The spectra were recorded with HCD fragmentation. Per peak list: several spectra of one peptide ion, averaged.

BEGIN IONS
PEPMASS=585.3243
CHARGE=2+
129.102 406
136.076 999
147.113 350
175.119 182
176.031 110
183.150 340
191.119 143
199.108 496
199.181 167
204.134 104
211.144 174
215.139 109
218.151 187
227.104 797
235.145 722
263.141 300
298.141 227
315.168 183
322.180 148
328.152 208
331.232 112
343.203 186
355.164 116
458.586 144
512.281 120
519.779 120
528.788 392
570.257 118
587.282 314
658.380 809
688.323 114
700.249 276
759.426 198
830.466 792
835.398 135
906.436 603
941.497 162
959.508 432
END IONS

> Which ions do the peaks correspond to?
129.102 (y1-H2O) | 147.113 (y1) | 183.150 (a2) | 211.144 (b2) | 218.151 (y2) | 298.141 (internal PEA) | 322.180 (b3-H2O) | 328.152 (internal PTE) | 331.232 (y3) | 519.779 (y10-H2O++) | 528.788 (y10++) | 658.380 (y6) | 759.426 (y7) | 830.466 (y8) | 941.497 (y9-H2O) | 959.508 (y9)

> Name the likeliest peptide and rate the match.
LPEATPTELAK
Confidence: almost certain, 99%

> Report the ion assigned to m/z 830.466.
Ion: y8. m/z: 830.466. Corresponds to the last 8 residues (ATPTELAK), charge 1+.

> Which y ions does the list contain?
y1, y2, y3, y6, y7, y8, y9 and y10.